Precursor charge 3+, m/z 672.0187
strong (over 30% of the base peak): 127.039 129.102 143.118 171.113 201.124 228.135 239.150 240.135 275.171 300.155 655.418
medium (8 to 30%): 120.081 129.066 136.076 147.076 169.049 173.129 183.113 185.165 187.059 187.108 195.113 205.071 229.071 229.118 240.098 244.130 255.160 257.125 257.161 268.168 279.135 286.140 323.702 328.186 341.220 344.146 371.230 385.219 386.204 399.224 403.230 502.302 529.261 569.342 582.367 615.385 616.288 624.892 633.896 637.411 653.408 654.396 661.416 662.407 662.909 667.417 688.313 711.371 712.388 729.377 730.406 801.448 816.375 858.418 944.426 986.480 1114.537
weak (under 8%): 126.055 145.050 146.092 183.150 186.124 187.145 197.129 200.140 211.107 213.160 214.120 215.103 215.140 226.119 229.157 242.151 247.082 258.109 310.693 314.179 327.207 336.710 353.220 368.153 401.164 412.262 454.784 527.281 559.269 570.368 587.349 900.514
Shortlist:
  GLDDKSIEQQVADLVQKGA: 99%
Mods: none | Elemental formula: C85H144N24O32 | Calculated monoisotopic mass: 2013.0378 Da | Mass error: -1.8 ppm | Intensity explained: 37% | Source protein: NADH-ubiquinone oxidoreductase 105 kDa subunit (AA0117_g7503, A0A177E0D4) | Location: 75-93 | Measured neutral mass: 2013.034 Da
Interpreted peaks:
* 147.076 = y2 +GA
* 275.171 = y3 +K
* 403.230 = y4 +Q
* 502.302 = y5 +V
* 615.385 = y6 +L
* 730.406 = y7 +D
* 801.448 = y8 +A
* 900.514 = y9 +V
* 171.113 = b2 +GL
* 286.140 = b3 +D
* 401.164 = b4 +D
* 529.261 = b5 +K
* 616.288 = b6 +S
* 729.377 = b7 +I
* 858.418 = b8 +E
* 986.480 = b9 +Q
* 1114.537 = b10 +Q
* 129.066 = y2-H2O
* 257.161 = y3-H2O
* 385.219 = y4-H2O
* 386.204 = y4-NH3
* 711.371 = b7-H2O
* 143.118 = a2
* 300.155 = internal-ADL
* 328.186 = internal-DLV
* 341.220 = internal-LVQ
* 344.146 = internal-LDD
* 399.224 = internal-VADL

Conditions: The study profiles surface-exposed and secreted proteins of allergenic fungal conidia by trypsin shaving, comparing the Aspergillus fumigatus surface proteome across growth temperatures and germination stages, and extends the comparison to Alternaria alternata, Penicillium rubens and Cladosporium herbarum. Sample conditions: organism: Alternaria alternata; material: resting conidia. The digesting enzyme was trypsin. The mass spectrometer used for acquisition was Q Exactive.